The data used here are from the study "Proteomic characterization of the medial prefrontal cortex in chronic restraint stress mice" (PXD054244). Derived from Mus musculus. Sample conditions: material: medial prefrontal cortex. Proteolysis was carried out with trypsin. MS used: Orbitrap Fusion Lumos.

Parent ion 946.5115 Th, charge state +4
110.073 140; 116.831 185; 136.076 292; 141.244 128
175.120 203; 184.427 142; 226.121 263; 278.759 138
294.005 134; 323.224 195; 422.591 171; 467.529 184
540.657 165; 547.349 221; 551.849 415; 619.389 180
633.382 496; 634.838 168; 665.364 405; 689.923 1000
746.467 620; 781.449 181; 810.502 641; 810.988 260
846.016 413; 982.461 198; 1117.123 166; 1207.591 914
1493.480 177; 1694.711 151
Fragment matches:
  110.073 imm. H
  136.076 imm. Y
  175.120 y1
  226.121 y3^2+
  422.591 b5^3+
  551.849 b4^2+
  633.382 b5^2+
  665.364 y5
  689.923 b6^2+
  746.467 b7^2+
  810.502 b8^2+
  846.016 b9^2+
  982.461 y8
  1117.123 b14-NH3^2+
  1207.591 y10
Sequence: (tmtpro)-K(tmtpro)HLDYLIQATNETNVNIPQMADTLFER
How sure: very likely
Mods: a TMTpro tag on the N-terminus and a TMTpro tag on K1; Formula: C155[13C]14H270N40[15N]4O51S; Monoisotopic mass: 3781.9958 Da; Bonds covered: 11 of 26; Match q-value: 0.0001; Source protein: Clathrin coat assembly protein AP180 (Snap91, Q61548); Order taken from the database: K1-D4, T10-I17, P18-Q19, M20-D22, T23-L24, F25-E26